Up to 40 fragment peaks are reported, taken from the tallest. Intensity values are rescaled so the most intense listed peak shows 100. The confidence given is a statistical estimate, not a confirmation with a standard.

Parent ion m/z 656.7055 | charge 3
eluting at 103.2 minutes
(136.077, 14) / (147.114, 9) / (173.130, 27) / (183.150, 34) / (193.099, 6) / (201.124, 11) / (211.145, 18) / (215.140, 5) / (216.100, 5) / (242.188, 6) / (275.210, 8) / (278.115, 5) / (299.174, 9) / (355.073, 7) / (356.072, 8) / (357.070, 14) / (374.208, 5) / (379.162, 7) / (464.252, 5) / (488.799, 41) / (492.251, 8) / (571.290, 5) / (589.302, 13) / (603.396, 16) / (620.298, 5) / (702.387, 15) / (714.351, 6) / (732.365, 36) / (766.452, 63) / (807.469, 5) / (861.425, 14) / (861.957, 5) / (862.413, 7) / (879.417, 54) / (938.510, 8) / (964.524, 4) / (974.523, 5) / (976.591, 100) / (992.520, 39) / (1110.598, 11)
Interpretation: KMTLEEFLPIYSQIKK (very likely)
Theoretical neutral mass: 1967.0802 Da
Precursor mass error: +7.4 ppm
Explained intensity: 69%
Precursor neutral mass: 1967.095 Da
Stretches of unproven order: K1-E6, F7-L8, P9-I10, Y11-I14
Assigned peaks: y1+ = 147.11, y2+ = 275.21, y6+ = 766.45, y8+ = 976.59, y8++ = 488.80, b6+ = 732.37, b8+ = 992.52, b6-H2O+ = 714.35, b7-H2O+ = 861.43, b7-NH3+ = 862.41, a8+ = 964.52, LP-CO internal = 183.15, LP internal = 211.15, TL internal = 215.14, SQ internal = 216.10, IK internal = 242.19, PIY internal = 374.21, YSQ internal = 379.16, IYSQ internal = 492.25, PIYSQ internal = 589.30, PIYSQI internal = 702.39, imm Y = 136.08

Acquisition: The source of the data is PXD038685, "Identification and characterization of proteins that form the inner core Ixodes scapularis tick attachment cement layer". Species listed for the study: Ixodes scapularis and Oryctolagus cuniculus. Recorded for this sample: extract: urea protein extract, trypsin digest. Peptides were produced with trypsin as the protease. Instrument = Q Exactive HF.